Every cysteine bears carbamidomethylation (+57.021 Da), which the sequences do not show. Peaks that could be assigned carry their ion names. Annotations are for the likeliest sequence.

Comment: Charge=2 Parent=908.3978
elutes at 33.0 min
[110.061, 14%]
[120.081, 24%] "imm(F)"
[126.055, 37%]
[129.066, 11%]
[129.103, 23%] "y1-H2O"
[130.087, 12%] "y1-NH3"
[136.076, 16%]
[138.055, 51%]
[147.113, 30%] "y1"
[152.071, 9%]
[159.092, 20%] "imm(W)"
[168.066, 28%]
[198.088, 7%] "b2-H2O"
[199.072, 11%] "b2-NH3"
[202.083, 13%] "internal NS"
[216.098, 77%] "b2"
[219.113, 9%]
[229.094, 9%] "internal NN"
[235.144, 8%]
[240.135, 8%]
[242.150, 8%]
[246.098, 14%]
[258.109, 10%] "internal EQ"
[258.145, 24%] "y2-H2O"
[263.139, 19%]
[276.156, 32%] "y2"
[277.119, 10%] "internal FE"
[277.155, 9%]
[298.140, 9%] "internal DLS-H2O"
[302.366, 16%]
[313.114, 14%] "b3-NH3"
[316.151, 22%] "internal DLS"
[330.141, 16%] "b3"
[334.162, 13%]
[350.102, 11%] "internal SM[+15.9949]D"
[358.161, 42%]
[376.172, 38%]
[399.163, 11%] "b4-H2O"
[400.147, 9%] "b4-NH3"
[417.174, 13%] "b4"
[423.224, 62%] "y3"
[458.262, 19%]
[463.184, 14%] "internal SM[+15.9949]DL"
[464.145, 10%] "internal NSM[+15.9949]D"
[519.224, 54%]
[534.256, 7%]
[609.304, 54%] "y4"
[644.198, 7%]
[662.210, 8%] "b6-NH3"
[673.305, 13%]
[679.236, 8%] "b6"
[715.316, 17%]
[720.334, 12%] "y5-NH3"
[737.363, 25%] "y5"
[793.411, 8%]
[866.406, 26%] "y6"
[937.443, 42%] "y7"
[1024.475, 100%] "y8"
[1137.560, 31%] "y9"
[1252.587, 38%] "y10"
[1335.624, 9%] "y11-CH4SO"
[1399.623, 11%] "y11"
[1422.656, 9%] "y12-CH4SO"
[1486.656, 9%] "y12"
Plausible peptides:
1) TNNSM[+15.9949]DLSAEQWFEK, 99%
Modified residues: oxidation on M5 | Formula: C77H114N20O29S | Precursor mass error: +1.6 ppm | Bonds covered: 13 of 14 | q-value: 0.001 | Order not fixed by the main ion series: T1-N2

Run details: The biological source of the sample is Legionella pneumophila. Proteolysis: trypsin. Spectra were recorded on Q Exactive using HCD fragmentation.